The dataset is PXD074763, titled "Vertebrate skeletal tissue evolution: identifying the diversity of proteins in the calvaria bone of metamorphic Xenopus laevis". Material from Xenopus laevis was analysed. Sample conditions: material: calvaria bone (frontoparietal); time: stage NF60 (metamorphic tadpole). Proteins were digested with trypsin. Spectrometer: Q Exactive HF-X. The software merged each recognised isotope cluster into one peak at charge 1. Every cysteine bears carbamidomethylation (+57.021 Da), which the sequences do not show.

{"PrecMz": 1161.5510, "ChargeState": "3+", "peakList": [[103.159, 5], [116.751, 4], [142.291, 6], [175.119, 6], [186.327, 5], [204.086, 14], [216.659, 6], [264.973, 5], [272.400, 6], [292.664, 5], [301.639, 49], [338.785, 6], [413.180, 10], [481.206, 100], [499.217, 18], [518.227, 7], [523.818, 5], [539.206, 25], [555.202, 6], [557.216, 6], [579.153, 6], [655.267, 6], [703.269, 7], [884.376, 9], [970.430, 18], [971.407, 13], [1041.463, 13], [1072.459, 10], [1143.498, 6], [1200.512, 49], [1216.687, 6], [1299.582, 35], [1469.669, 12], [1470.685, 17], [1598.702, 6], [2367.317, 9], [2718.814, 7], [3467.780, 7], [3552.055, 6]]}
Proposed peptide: IN[+0.9840]GEAGCPAVAPIDNVYGTLGIVGATSTQDYSDR
Confidence: leaning
Annotation:
- 175.119: y1
- 655.267: y5
- 703.269: b7
- 884.376: y7
- 970.430: b10
- 971.407: y8
- 1041.463: b11
- 1072.459: y9
- 1143.498: y10
- 1200.512: y11
- 1299.582: y12
- 1469.669: y14
- 1470.685: y14 iso1